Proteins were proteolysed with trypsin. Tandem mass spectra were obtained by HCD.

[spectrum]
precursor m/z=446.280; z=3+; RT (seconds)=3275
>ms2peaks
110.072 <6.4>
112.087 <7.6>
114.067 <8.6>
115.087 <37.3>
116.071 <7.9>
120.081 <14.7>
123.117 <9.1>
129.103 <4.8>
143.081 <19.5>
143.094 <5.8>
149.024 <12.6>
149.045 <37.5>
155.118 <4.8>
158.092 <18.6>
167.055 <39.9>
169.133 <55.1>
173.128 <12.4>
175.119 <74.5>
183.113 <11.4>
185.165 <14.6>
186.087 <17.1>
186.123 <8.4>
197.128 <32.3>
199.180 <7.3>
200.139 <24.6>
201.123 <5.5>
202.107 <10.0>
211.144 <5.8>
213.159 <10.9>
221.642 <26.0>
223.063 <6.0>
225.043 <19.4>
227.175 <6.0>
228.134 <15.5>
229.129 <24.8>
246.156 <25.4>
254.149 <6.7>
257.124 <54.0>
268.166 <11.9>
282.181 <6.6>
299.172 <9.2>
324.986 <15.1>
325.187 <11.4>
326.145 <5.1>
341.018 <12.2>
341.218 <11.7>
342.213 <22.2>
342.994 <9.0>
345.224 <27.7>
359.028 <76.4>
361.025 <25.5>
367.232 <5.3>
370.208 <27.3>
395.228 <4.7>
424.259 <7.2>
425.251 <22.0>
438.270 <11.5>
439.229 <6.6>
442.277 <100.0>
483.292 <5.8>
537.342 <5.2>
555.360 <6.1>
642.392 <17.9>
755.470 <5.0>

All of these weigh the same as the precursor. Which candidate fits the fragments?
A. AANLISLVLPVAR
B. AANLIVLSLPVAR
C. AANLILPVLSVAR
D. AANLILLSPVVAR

Candidate B.

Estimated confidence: near certain
Annotation:
112.087 immonium R-NH3
115.087 a(2)
143.081 b(2)
158.092 y(1)-NH3
169.133 internal PV-CO
173.128 internal LS-CO
175.119 y(1)
183.113 internal LS-H2O
185.165 internal IV-CO
186.087 internal AN
197.128 internal PV
199.180 internal LI-CO
200.139 internal NL-CO
201.123 internal LS
211.144 internal LP
213.159 internal IV
221.642 y(4)(2+)
227.175 internal LI
228.134 internal NL
229.129 a(3)
246.156 y(2)
257.124 b(3)
268.166 internal PVA
299.172 internal ANL
341.218 internal NLI
342.213 a(4)
345.224 y(3)
370.208 b(4)
425.251 y(4)-NH3
442.277 y(4)
483.292 b(5)
555.360 y(5)
642.392 y(6)
755.470 y(7)